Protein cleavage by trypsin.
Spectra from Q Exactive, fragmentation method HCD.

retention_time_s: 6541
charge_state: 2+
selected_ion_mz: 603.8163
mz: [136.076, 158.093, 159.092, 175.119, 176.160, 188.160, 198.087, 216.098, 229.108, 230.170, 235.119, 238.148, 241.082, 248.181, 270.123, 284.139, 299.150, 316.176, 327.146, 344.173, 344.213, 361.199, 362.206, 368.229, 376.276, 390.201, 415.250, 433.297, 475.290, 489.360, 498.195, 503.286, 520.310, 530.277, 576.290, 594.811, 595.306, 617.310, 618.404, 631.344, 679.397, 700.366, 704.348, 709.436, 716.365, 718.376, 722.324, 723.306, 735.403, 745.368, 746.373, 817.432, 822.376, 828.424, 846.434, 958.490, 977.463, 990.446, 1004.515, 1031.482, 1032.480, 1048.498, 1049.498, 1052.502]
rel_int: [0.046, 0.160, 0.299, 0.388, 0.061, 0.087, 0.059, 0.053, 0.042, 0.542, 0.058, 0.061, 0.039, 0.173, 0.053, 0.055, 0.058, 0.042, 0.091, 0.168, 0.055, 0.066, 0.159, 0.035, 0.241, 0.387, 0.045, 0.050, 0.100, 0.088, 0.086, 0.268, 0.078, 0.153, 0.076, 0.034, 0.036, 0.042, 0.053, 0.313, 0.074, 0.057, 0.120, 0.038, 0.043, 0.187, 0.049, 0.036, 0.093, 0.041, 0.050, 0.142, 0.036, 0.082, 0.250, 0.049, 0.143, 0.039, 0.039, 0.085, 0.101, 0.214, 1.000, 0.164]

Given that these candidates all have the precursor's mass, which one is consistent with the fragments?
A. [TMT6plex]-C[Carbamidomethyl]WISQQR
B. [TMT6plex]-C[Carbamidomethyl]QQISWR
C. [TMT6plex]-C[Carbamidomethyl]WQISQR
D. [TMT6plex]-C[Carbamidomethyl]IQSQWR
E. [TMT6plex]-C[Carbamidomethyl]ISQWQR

D, sequence [TMT6plex]-C[Carbamidomethyl]IQSQWR. In terms of matched b and y ions, the counts are 6 for A, 5 for B, 8 for C, 10 for D and 7 for E.

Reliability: confident, 99%
Annotation: 158.09 [y1-NH3] | 159.09 [Imm-W] | 175.12 [y1] | 198.09 [internal QS-H2O] | 216.10 [internal QS] | 230.17 [tag ion] | 344.17 [y2-NH3] | 361.20 [y2] | 362.21 [a1] | 390.20 [b1] | 475.29 [a2] | 503.29 [b2] | 576.29 [y4] | 594.81 [prec-H2O^2+] | 595.31 [prec-NH3^2+] | 631.34 [b3] | 700.37 [b4-H2O] | 704.35 [y5] | 718.38 [b4] | 817.43 [y6] | 828.42 [b5-H2O] | 846.43 [b5]